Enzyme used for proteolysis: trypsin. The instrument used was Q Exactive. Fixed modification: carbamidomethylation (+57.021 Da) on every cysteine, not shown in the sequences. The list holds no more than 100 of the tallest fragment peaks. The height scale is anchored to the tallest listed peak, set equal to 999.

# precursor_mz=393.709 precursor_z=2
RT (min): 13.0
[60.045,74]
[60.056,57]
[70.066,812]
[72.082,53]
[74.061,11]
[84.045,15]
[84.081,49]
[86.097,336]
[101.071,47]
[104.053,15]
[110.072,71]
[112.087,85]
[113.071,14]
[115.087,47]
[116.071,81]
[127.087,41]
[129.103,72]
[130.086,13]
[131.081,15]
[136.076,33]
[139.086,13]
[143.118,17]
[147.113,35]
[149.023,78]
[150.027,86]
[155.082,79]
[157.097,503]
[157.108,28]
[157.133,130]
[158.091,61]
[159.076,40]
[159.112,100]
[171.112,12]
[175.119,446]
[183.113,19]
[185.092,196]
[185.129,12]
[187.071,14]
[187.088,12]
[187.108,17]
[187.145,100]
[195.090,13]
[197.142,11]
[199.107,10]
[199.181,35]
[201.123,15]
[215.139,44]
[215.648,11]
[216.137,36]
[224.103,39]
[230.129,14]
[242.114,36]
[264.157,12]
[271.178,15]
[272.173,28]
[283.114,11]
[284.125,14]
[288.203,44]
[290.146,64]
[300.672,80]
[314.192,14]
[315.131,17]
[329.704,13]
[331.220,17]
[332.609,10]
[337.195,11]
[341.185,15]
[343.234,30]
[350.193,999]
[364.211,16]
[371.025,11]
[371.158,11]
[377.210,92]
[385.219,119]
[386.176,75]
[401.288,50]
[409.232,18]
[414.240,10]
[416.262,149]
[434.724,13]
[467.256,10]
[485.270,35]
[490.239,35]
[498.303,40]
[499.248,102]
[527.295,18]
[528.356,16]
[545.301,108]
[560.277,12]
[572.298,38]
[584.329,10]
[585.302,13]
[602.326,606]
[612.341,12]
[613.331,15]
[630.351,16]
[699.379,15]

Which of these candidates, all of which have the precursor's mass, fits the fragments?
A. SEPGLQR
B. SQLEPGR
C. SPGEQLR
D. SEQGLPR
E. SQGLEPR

SPGEQLR (C).

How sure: almost certain
Identified fragments: 175.119 [y1]; 288.203 [y2]; 416.262 [y3]; 545.301 [y4]; 602.326 [y5]; 699.379 [y6]; 350.193 [y6 2+]; 185.092 [b2]; 242.114 [b3]; 371.158 [b4]; 157.108 [y1-H2O]; 158.091 [y1-NH3]; 271.178 [y2-NH3]; 527.295 [y4-H2O]; 585.302 [y5-NH3]; 341.185 [y6-H2O 2+]; 224.103 [b3-H2O]; 60.045 [a1]; 157.097 [a2]; 127.087 [int(PG-CO)]; 155.082 [int(PG)]; 159.076 [int(GE-CO)]; 187.071 [int(GE)]; 284.125 [int(PGE)]; 315.131 [int(GEQ)]; 70.066 [imm(P)]; 84.045 [imm(E-H2O)]; 86.097 [imm(L/I)]; 101.071 [imm(Q)]; 112.087 [imm(R-NH3)]